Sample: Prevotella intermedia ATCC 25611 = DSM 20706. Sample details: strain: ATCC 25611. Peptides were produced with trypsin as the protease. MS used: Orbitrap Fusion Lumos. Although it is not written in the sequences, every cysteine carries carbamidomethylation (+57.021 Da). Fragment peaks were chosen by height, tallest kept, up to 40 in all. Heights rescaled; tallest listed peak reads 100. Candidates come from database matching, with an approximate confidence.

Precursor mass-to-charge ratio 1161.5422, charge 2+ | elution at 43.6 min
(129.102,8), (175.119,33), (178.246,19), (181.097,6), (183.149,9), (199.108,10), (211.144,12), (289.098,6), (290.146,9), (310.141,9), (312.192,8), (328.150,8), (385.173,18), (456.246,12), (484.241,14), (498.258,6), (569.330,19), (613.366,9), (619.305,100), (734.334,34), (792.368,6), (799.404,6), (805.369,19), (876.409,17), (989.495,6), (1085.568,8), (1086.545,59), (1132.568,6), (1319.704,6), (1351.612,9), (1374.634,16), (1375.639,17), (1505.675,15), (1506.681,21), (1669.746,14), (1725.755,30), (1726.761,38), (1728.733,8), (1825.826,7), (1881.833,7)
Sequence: LPTEGVGYMCQPLAAN(deam)SEIDR, 99%
Molecular formula: C98H156N26O35S2; Precursor error: +1.3 ppm; Share of listed intensity explained: 79%; Precursor neutral mass: 2321.070 Da; Residues the ladder does not order: L1-P2, E4-G5, G7-Y8, C10-Q11, S17-I19
Annotation: 175.119 (y1), 290.146 (y2), 619.305 (y5), 734.334 (y6), 805.369 (y7), 876.409 (y8), 989.495 (y9), 1086.545 (y10), 1374.634 (y12), 1505.675 (y13), 1725.755 (y15), 211.144 (b2), 312.192 (b3), 498.258 (b5), 799.404 (b8-18), 183.149 (a2), 181.097 (int. PT-18), 199.108 (int. PT), 289.098 (int. CQ), 310.141 (int. PTE-18), 328.150 (int. PTE), 385.173 (int. PTEG), 484.241 (int. PTEGV), 1375.639 (y12 isotope), 1506.681 (y13 isotope), 1726.761 (y15 isotope)